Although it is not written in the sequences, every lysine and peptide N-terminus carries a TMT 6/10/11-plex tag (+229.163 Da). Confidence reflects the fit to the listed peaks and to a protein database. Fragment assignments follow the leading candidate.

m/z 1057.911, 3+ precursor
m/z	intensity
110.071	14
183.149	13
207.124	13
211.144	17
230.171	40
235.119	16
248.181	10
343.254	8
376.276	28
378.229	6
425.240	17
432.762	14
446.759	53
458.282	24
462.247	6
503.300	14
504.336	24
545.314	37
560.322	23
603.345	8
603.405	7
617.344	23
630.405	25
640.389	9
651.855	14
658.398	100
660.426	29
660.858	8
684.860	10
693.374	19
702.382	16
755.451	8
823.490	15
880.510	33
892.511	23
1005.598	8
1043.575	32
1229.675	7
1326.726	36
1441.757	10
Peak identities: [(376.276, "y1 +K"), (504.336, "y2 +Q"), (603.405, "y3 +V"), (660.426, "y4 +G"), (823.490, "y5 +Y"), (880.510, "y6 +G"), (1043.575, "y7 +Y"), (1229.675, "y9 +SV"), (1326.726, "y10 +P"), (1441.757, "y11 +D"), (343.254, "b1 +I"), (458.282, "b2 +D"), (545.314, "b3 +S"), (658.398, "b4 +I"), (755.451, "b5 +P"), (892.511, "b6 +H"), (446.759, "b6^2"), (1005.598, "b7 +L"), (503.300, "b7^2"), (560.322, "b8^2 +N"), (617.344, "b9^2 +N"), (660.858, "b10^2 +S"), (640.389, "b4-H2O"), (651.855, "b10-H2O^2"), (702.382, "b11-H2O^2"), (630.405, "a4"), (183.149, "int. IP-CO"), (207.124, "int. PH-CO"), (211.144, "int. IP"), (235.119, "int. PH"), (425.240, "int. PLVD"), (462.247, "int. PHLN"), (110.071, "imm H"), (230.171, "intact tag")]
Top candidate: IDSIPHLNNSTPLVDPSVYGYGVQK, 99%
Modifications: only the fixed ones
Formula: C138[13C]8H229N33[15N]2O43
Theoretical neutral mass: 3170.7018 Da
Share of listed intensity explained: 92%
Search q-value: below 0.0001
Stretches of unproven order: T11-V14, S17-V18

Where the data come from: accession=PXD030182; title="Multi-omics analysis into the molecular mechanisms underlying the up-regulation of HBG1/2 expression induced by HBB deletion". The sample originates from Homo sapiens. Recorded for this sample: strain: HUDEP2; material: cells; mixed conditions: wild type and HBB knockout. Protease: trypsin. Which instrument and fragmentation? LTQ Orbitrap and HCD.